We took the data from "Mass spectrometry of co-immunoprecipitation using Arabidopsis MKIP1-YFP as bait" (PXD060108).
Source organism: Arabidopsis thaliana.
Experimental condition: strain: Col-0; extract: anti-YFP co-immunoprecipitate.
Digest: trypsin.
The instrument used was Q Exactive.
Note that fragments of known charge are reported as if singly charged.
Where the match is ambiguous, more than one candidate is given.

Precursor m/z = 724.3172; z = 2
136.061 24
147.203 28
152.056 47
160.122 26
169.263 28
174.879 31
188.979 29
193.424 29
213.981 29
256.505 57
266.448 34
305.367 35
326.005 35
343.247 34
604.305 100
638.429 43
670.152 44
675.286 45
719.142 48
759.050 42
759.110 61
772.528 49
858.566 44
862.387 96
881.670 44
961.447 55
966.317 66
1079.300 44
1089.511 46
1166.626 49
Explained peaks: 604.305 (y6) | 862.387 (y8 +EE) | 961.447 (y9 +V) | 1089.511 (y10 +Q)
Candidate: NDEQVEEGSLDGR - fairly high, 90%
Modifications: none
Molecular formula: C56H90N18O27
Precursor error: -1.7 ppm
Explained intensity: 22%
Bond coverage: 4 of 12
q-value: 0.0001
Observed mass: 1446.620 Da
Order not fixed by the main ion series: N1-E3, G8-R13